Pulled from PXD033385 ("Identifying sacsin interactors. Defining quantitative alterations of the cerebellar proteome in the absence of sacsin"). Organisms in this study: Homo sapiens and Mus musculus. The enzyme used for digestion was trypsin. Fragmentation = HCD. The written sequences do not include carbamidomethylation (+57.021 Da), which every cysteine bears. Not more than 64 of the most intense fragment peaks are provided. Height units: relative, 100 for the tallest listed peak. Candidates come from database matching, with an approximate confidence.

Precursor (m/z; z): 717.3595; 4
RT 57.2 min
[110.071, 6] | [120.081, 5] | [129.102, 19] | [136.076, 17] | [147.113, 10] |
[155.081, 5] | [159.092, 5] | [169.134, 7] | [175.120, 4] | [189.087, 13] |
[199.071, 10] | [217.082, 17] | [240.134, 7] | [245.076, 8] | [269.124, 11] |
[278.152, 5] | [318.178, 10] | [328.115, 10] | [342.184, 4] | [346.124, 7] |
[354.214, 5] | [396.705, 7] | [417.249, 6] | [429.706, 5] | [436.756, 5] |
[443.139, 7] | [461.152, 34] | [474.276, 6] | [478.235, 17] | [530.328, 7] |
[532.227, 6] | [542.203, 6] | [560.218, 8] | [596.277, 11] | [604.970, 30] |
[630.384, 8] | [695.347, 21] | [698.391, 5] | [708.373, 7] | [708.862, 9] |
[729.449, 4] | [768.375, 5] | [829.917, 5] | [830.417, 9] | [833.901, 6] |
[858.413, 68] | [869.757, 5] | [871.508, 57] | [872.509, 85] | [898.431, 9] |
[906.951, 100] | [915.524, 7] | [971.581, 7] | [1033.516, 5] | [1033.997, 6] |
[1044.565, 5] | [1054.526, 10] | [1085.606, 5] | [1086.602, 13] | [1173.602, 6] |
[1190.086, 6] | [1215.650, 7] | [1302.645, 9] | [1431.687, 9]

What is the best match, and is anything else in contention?
SNASHVVYPVPGNLEEEEWVRPVMK
Certainty: 99%

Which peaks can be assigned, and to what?
y(15)^2 906.951, b(8) 858.413, y(15)^3 604.970, b(7) 695.347, y(1)-H2O 129.102, imm(Y) 136.076, b(9)^2 478.235, int PGN 269.124, b(6) 596.277, y(1) 147.113, b(10) 1054.526, y(11) 1431.687, y(10) 1302.645, y(15)-NH3^2 898.431, a(8) 830.417, y(5) 630.384, y(7) 915.524, y(9) 1173.602, imm(H) 110.071, y(4) 474.276, int PG 155.081, y(13)^2 829.917, y(8) 1044.565, imm(W) 159.092, b(8)^2 429.706, y(2) 278.152, y(6) 729.449
Another precursor seems to contribute: DTEDVPMILVGNK (2+), giving b(2) 217.082, y(3) 318.178, b(3) 346.124, b(4) 461.152, y(5) 530.328, b(5) 560.218, y(8) 871.508, y(10) 1085.606